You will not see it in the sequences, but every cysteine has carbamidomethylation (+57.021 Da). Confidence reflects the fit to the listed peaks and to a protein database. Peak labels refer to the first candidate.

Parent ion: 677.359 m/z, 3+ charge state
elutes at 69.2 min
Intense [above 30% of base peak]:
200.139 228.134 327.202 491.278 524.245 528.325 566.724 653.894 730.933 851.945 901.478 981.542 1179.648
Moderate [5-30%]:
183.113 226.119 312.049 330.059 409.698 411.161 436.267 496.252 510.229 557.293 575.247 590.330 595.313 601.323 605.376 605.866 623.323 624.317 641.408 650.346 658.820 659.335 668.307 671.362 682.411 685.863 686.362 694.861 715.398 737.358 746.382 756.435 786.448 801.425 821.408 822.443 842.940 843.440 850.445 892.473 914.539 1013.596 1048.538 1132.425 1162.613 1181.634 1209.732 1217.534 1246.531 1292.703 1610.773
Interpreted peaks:
m/z 528.33: y4
m/z 641.41: y5
m/z 756.44: y6
m/z 981.54: y8
m/z 491.28: y8^2+
m/z 1179.65: y10
m/z 590.33: y10^2+
m/z 715.40: y12^2+
m/z 801.43: y14^2+
m/z 851.95: y15^2+
m/z 901.48: y16^2+
m/z 601.32: y16^3+
m/z 228.13: b2
m/z 327.20: b3
m/z 737.36: b7
m/z 850.45: b8
m/z 1048.54: b10
m/z 1162.61: y10-NH3
m/z 842.94: y15-H2O^2+
m/z 843.44: y15-NH3^2+
m/z 892.47: y16-H2O^2+
m/z 200.14: a2
m/z 822.44: a8
m/z 671.36: precursor-NH3^3+
m/z 226.12: internal-PQ
m/z 411.16: internal-TGDH
Best match: NLVTGDHIPTPQDLPQRK at M+1, 0.90
Modified residues: none | Elemental formula: C88H145N27O28 | Theoretical neutral mass: 2028.0752 Da | Share of listed intensity explained: 60% | Cleavages seen: 10 of 17 | Protein's organism: Homo sapiens | Order not shown by the fragments: N1-L2, G5-D6, P9-T10, P11-Q12, P15-K18

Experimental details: Species of origin: Homo sapiens. The sample: material: cell lysate tryptic digest; method: 1D RP UHPLC-MS/MS, 180 min gradient. The proteins had been digested by trypsin. Spectra were acquired by HCD fragmentation.